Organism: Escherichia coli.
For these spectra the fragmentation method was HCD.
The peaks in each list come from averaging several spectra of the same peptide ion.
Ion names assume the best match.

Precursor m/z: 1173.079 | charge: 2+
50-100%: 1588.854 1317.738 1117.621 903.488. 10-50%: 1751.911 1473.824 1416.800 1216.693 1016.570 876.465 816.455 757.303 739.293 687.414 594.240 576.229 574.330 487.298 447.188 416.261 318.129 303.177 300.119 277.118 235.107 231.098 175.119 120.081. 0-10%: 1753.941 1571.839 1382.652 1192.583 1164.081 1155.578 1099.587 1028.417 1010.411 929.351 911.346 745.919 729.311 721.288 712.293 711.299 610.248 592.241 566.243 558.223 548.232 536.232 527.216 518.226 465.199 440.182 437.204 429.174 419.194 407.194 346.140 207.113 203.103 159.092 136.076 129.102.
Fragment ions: [(175.12, "y1"), (303.18, "y2"), (416.26, "y3"), (487.30, "y4"), (574.33, "y5"), (687.41, "y6"), (816.46, "y7"), (903.49, "y8"), (1016.57, "y9"), (1117.62, "y10"), (1216.69, "y11"), (1317.74, "y12"), (1416.80, "y13"), (1473.82, "y14"), (1588.85, "y15"), (1751.91, "y16"), (876.47, "y16++"), (231.10, "b2"), (318.13, "b3"), (465.20, "b4"), (594.24, "b5"), (757.30, "b6"), (929.35, "b8"), (1028.42, "b9"), (1571.84, "y15-NH3"), (300.12, "b3-H2O"), (447.19, "b4-H2O"), (576.23, "b5-H2O"), (739.29, "b6-H2O"), (911.35, "b8-H2O"), (1010.41, "b9-H2O"), (203.10, "a2"), (437.20, "a4"), (566.24, "a5"), (729.31, "a6"), (1164.08, "precursor-H2O++"), (207.11, "SF-CO internal"), (235.11, "SF internal"), (277.12, "FE internal"), (440.18, "FEY internal"), (527.22, "SFEY internal"), (120.08, "F immonium"), (136.08, "Y immonium")]
Possible peptides:
1. TESFEYN(+0.98)GVTVTLSELSALQR (confidence 99%)
Molecular formula: C102H161N25O38
Explained intensity: 87%
Cleavages seen: 19 of 20